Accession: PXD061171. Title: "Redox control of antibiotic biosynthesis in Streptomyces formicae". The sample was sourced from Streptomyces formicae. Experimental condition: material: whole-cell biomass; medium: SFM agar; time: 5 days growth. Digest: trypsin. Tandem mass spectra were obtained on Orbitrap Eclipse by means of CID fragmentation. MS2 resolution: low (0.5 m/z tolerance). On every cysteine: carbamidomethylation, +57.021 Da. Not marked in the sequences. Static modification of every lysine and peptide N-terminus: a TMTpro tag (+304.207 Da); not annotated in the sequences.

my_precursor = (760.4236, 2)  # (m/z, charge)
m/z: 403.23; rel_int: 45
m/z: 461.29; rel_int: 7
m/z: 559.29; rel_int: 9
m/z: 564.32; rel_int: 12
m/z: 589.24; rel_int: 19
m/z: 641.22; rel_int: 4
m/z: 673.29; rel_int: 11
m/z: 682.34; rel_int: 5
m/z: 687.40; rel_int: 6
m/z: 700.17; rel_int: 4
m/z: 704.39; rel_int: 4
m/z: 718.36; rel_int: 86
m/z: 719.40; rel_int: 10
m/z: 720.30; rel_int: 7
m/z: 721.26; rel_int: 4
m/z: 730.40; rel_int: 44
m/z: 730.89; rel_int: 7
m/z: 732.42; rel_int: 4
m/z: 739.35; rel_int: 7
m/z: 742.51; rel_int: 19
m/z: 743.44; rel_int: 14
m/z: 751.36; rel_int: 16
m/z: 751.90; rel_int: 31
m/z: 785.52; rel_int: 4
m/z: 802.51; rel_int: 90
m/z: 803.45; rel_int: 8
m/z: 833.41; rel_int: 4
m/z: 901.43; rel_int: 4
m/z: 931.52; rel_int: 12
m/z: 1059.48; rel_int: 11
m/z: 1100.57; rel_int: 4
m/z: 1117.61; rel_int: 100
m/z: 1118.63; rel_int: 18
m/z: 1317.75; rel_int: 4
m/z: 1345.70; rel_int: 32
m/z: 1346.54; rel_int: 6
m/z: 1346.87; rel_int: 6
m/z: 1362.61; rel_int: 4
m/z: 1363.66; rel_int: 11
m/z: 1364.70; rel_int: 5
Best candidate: RLLDEADVER (99%)
Modifications: only the fixed ones
Molecular formula: C58[13C]7H111N17[15N]2O22
Share of listed intensity explained: 73%
Cleavages seen: 6 of 9
Protein: Pup ligase PafA-like protein (KY5_1449c, A0A291Q4P5)
Observed mass: 1518.833 Da
Fragment assignments: 403.23: y3, 461.29: b1, 559.29: b7(2+), 589.24: y5, 673.29: b9(2+), 687.40: b3, 700.17: y6-18, 718.36: y6, 719.40: y6 iso1, 751.36: precursor-18(2+), 785.52: b4-17, 802.51: b4, 803.45: b4 iso1, 833.41: y7, 931.52: b5, 1059.48: y9, 1100.57: b7-17, 1117.61: b7, 1118.63: b7 iso1, 1317.75: a9, 1345.70: b9, 1346.54: b9 iso1